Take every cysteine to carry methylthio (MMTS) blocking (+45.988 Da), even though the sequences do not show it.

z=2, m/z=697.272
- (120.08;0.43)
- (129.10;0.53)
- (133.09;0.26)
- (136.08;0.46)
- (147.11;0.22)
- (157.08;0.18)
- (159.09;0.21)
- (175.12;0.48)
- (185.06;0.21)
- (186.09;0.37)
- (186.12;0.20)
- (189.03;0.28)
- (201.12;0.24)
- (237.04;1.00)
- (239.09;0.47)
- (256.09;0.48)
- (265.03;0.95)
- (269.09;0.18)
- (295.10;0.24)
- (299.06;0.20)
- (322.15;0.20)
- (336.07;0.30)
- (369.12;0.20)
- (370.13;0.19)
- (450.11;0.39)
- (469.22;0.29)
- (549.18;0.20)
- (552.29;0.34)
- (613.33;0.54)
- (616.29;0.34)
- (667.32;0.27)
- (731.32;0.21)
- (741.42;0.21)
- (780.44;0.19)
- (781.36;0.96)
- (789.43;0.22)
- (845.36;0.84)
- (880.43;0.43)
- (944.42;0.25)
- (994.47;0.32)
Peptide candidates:
  DCANVNDFFM(ox)R (confidence 99%)
PTMs: oxidation on M10; Calculated mass: 1392.5261 Da; Share of listed intensity explained: 59%; Backbone bonds with an ion: 9 of 10; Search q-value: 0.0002; Species: Homo sapiens; Neutral mass: 1392.529 Da
Labelled peaks: 120.08 is imm. F, 175.12 is y1, 186.09 is internal-AN, 237.04 is a2, 265.03 is b2, 322.15 is y2, 336.07 is b3, 450.11 is b4, 469.22 is y3, 549.18 is b5, 552.29 is y4-CH4SO, 616.29 is y4, 667.32 is y5-CH4SO, 731.32 is y5, 781.36 is y6-CH4SO, 845.36 is y6, 880.43 is y7-CH4SO, 944.42 is y7, 994.47 is y8-CH4SO

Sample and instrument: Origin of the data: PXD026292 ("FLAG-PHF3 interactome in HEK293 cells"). Sample organism: Homo sapiens. The study identifies PHF3 as a reader of the phosphorylated RNA polymerase II C-terminal domain and a regulator of transcription and mRNA stability. This dataset maps the PHF3 interactome: FLAG-tagged PHF3 was transiently expressed in HEK293T cells and immunoprecipitated with anti-FLAG beads, with empty-vector immunoprecipitations as controls, across several independent experiments. Recorded for this sample: strain: HEK293T; material: cells (anti-FLAG immunoprecipitate); time: 48 h after transfection. Digestion was done with trypsin. Measured on Q Exactive (HCD).